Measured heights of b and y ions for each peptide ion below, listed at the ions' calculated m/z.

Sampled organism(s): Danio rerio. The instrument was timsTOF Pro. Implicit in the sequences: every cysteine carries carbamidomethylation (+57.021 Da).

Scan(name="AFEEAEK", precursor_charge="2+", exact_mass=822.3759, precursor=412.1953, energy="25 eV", peaks=[(219.113, 21, "b(2)"), (276.155, 38, "y(2)"), (347.193, 86, "y(3)"), (476.235, 55, "y(4)"), (477.198, 60, "b(4)"), (605.278, 12, "y(5)"), (752.346, 100, "y(6)")])

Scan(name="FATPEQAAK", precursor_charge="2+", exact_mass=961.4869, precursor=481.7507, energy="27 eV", peaks=[(218.150, 41, "y(2)"), (219.113, 100, "b(2)"), (289.187, 31, "y(3)"), (320.160, 8, "b(3)"), (417.246, 60, "y(4)"), (546.256, 21, "b(5)"), (546.288, 42, "y(5)"), (643.341, 79, "y(6)"), (744.389, 64, "y(7)"), (745.352, 38, "b(7)"), (815.426, 71, "y(8)")])

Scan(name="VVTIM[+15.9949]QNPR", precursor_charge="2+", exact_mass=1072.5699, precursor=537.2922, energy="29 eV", peaks=[(199.144, 8, "b(2)"), (272.172, 20, "y(2)"), (300.192, 18, "b(3)"), (386.215, 100, "y(3)"), (413.276, 10, "b(4)"), (514.273, 32, "y(4)"), (560.311, 4, "b(5)"), (661.309, 67, "y(5)"), (688.370, 6, "b(6)"), (774.393, 55, "y(6)"), (802.413, 8, "b(7)"), (875.440, 30, "y(7)"), (899.466, 7, "b(8)"), (974.509, 3, "y(8)")])

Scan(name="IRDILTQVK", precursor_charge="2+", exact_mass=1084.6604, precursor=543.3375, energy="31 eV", peaks=[(246.181, 49, "y(2)"), (270.192, 24, "b(2)"), (374.240, 45, "y(3)"), (385.219, 57, "b(3)"), (475.287, 36, "y(4)"), (498.303, 99, "b(4)"), (588.372, 6, "y(5)"), (611.388, 75, "b(5)"), (701.456, 16, "y(6)"), (712.435, 100, "b(6)"), (816.483, 19, "y(7)"), (840.494, 75, "b(7)"), (939.562, 23, "b(8)"), (972.584, 6, "y(8)")])